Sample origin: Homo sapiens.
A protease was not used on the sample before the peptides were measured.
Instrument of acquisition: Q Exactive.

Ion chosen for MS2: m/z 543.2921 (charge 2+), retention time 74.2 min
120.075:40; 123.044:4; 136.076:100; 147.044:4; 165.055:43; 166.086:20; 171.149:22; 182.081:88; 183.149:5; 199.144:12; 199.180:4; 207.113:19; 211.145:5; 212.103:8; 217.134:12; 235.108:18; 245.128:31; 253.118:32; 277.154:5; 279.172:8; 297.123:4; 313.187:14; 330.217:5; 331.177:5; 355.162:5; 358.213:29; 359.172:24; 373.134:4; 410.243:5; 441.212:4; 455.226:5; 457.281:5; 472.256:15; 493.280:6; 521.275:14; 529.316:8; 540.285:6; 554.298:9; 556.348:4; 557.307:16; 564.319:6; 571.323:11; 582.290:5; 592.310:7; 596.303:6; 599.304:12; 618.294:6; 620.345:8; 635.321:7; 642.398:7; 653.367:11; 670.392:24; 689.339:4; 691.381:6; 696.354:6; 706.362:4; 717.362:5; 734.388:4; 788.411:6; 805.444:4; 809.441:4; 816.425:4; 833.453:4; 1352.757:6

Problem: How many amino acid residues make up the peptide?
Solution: The peptide has 9 residues.

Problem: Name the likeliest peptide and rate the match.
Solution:
- VVNPFIYAY	99%

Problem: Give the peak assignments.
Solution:
Y immonium: 136.076
a_2: 171.149
y_1: 182.081
b_2: 199.144
internal NP: 212.103
internal PF-CO: 217.134
y_2-H2O: 235.108
internal PF: 245.128
y_2: 253.118
internal IY: 277.154
b_3: 313.187
internal PFI: 358.213
internal NPF: 359.172
b_4: 410.243
internal NPFI: 472.256
internal PFIY: 521.275
a_5: 529.316
b_5-NH3: 540.285
b_5: 557.307
internal PFIYA: 592.310
a_6: 642.398
b_6-NH3: 653.367
b_6: 670.392
b_7-NH3: 816.425
b_7: 833.453

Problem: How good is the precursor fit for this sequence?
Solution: Theory gives m/z 543.2869; the error is then +9.5 ppm.

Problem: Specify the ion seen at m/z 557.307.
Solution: The peak at m/z 557.307 is b_5: the first 5 residues (VVNPF), charge 1+.

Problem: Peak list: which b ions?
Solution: b2, b3, b4, b5, b6 and b7.

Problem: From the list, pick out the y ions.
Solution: y1 and y2.